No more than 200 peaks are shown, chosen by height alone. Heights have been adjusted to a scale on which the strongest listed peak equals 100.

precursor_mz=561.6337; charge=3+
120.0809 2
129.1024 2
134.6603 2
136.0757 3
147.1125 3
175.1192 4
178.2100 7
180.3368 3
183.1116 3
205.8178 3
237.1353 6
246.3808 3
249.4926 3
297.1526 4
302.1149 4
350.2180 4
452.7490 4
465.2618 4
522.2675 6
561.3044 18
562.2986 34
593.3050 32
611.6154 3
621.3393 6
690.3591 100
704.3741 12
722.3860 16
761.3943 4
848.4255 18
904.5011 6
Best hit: VHLGDVTLSAPPAYSR
Match confidence: 99%
Also possible: n/a
Share of listed intensity explained: 70%
From protein: transketolase (LOC113499721, A0A7E5W6G7)
Order taken from the database: V1-H2, G4-D5, P12-S15
Ion assignments:
136.0757,imm(Y)
175.1192,y1
237.1353,b2
297.1526,y5^2
350.2180,b3
452.7490,b9-H2O^2
522.2675,b5
593.3050,y5
621.3393,b6
690.3591,y6
704.3741,b7-H2O
722.3860,b7
761.3943,y7
848.4255,y8
904.5011,b9-H2O

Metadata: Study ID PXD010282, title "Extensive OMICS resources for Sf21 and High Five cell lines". The study's record names Spodoptera frugiperda and Trichoplusia ni. Cell pellets lysed by sonication in RapiGest, reduced/alkylated, TCA precipitated, LysC/trypsin digested, HLB desalted, offline high-pH RP fractionation into 10 pooled fractions; nanoLC-MS/MS DDA HCD on Orbitrap Fusion Lumos. Experimental condition: strain: High Five; material: cells; extract: tryptic peptides, high pH reversed-phase prefractionated; method: MaxQuant Andromeda peak list, HCD FTMS. Proteolytic enzyme: trypsin. Multiply charged fragments may be listed at their singly charged m/z, since the data were charge-deconvoluted.